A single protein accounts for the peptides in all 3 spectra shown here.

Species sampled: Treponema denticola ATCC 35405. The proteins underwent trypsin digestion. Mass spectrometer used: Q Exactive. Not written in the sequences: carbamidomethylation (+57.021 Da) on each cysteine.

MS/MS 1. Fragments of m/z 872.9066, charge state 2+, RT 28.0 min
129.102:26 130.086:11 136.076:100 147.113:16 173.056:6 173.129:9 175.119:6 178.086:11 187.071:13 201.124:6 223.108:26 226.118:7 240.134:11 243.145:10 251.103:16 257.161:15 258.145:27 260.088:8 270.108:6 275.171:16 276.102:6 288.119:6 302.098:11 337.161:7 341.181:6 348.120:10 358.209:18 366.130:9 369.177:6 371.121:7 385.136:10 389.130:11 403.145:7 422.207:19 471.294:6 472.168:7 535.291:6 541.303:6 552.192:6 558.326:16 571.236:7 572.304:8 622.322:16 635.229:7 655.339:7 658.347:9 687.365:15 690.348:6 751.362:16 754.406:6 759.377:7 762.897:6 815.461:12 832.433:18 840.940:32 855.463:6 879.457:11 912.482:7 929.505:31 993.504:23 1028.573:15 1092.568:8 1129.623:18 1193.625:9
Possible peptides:
* YSDGETVNKESLM(ox)QK (secure, 99%)
Fragment assignments:
y1: 147.11
y2: 275.17
y3: 422.21
y4: 535.29
y5: 622.32
y6: 751.36
y7: 879.46
y8: 993.50
y9: 1092.57
y10: 1193.63
y12^2+: 690.35
b2: 251.10
b3: 366.13
b5: 552.19
y1-H2O: 129.10
y1-NH3: 130.09
y2-H2O: 257.16
y2-NH3: 258.15
y3-CH4SO: 358.21
y4-CH4SO: 471.29
y5-CH4SO: 558.33
y6-CH4SO: 687.37
y7-CH4SO: 815.46
y8-CH4SO: 929.51
y9-CH4SO: 1028.57
y10-CH4SO: 1129.62
y12-CH4SO^2+: 658.35
b3-H2O: 348.12
b6-H2O: 635.23
a2: 223.11
int(DG): 173.06
int(TV-CO): 173.13
int(GE): 187.07
int(TV): 201.12
int(NK): 243.15
int(SDG): 260.09
int(GET-H2O): 270.11
int(M(ox)Q): 276.10
int(GET): 288.12
int(DGE): 302.10
int(SDGE): 389.13
int(DGET): 403.15
immonium Y: 136.08

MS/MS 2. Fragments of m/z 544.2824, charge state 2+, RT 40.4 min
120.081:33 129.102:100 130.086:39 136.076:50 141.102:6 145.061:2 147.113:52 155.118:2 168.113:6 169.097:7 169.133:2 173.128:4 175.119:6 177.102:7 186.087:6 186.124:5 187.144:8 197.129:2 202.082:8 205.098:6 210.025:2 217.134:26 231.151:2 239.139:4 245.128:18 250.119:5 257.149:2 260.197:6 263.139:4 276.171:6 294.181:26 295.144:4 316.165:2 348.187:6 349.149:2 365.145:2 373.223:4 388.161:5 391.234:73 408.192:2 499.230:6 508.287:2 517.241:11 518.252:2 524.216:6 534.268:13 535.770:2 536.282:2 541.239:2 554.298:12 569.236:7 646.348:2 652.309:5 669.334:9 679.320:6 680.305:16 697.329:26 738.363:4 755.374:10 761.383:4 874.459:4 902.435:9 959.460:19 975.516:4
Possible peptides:
* KGFSNYPFK (secure, 99%)
Fragment assignments:
y1: 147.11
y2: 294.18
y3: 391.23
y4: 554.30
y6: 755.37
y7: 902.44
y8: 959.46
b2: 186.12
b5: 534.27
b6: 697.33
y1-H2O: 129.10
y1-NH3: 130.09
y2-H2O: 276.17
y3-H2O: 373.22
b2-H2O: 168.11
b2-NH3: 169.10
b3-NH3: 316.17
b5-NH3: 517.24
b6-H2O: 679.32
b6-NH3: 680.31
a6: 669.33
precursor-NH3^2+: 535.77
int(GF-CO): 177.10
int(SN): 202.08
int(GF): 205.10
int(PF-CO): 217.13
int(PF): 245.13
int(FSN): 349.15
int(SNY): 365.15
int(YPF): 408.19
immonium F: 120.08
immonium Y: 136.08

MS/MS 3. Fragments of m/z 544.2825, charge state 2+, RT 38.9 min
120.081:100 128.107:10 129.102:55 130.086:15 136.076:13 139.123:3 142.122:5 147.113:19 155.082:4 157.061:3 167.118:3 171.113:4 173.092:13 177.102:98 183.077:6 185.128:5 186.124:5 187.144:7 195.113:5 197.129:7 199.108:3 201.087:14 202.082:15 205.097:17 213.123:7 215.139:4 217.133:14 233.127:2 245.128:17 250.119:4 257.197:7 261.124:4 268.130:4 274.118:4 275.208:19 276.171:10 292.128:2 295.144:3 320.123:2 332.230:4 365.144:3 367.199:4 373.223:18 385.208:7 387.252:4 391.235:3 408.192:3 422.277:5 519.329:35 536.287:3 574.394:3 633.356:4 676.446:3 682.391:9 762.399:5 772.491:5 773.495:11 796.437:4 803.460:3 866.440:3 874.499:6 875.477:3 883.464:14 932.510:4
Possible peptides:
* GFSNYPFKK (secure, 99%)
Fragment assignments:
y1: 147.11
y2: 275.21
y3: 422.28
y4: 519.33
y5: 682.39
y6: 796.44
y7: 883.46
b2: 205.10
b3: 292.13
y1-H2O: 129.10
y1-NH3: 130.09
y2-H2O: 257.20
y7-NH3: 866.44
b3-H2O: 274.12
a2: 177.10
int(SN): 202.08
int(PF-CO): 217.13
int(YP-CO): 233.13
int(PF): 245.13
int(YP): 261.12
int(FK): 276.17
int(SNY): 365.14
int(PFK): 373.22
int(YPF): 408.19
int(YPFK): 536.29
immonium F: 120.08
immonium Y: 136.08

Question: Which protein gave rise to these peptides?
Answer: Large ribosomal subunit protein uL15 (rplO, Q73PL3).

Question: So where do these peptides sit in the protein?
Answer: KGFSNYPFK (64-72), GFSNYPFKK (65-73), YSDGETVNKESLMQK (87-101).

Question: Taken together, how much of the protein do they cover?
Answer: Coverage: 25 of 150 residues, 17%.